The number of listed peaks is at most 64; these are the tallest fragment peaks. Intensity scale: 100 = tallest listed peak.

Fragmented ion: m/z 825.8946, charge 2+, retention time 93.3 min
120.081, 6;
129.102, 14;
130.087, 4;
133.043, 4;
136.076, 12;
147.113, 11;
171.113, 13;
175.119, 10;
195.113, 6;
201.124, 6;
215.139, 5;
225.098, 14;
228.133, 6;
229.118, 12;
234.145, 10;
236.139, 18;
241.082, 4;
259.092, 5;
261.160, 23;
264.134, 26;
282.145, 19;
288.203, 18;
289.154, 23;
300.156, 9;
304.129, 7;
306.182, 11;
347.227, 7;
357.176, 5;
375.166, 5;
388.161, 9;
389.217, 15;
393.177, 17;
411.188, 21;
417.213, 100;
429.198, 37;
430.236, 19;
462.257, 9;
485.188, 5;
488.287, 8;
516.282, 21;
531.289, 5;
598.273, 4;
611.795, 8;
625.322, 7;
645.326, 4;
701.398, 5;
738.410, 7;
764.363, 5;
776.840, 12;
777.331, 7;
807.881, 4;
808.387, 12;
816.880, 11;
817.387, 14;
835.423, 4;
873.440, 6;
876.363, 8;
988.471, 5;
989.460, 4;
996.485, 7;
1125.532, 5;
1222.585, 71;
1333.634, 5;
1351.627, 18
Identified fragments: 129.102: y1-H2O | 130.087: y1-NH3 | 136.076: imm. Y | 147.113: y1 | 234.145: y2 | 282.145: b2-H2O | 300.156: b2 | 347.227: y3 | 411.188: b3-H2O | 429.198: b3 | 462.257: y4 | 485.188: internal EPEE | 598.273: internal PEEEL | 611.795: y10 2+ | 625.322: y5 | 738.410: y6 | 816.880: precursor-H2O 2+ | 817.387: precursor-H2O 2+ M+1 | 996.485: y8 | 1125.532: y9 | 1222.585: y10 | 1351.627: y11
Ranking:
#1 [+42.0106]-EKEPEEELYDLSK (prob. 99%)
Mods: acetylation on the N-terminus; Molecular formula: C72H111N15O29; Calculated monoisotopic mass: 1649.7672 Da; Intensity explained: 38%; Bond coverage: 10 of 12; Protein match: Fermitin family homolog 3 (FERMT3, Q86UX7); Position in protein: 154-166; Taxon: Homo sapiens; Precursor neutral mass: 1649.775 Da

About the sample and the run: The material is from Homo sapiens. Experimental condition: material: peripheral blood mononuclear cell nuclear extract; treatment: none (nuclear proteome); extract: nuclear extract, FASP digest; method: label-free, SAX fractionation; fraction: SAX pH 3. Proteolysis was carried out with trypsin. The data were collected using HCD fragmentation.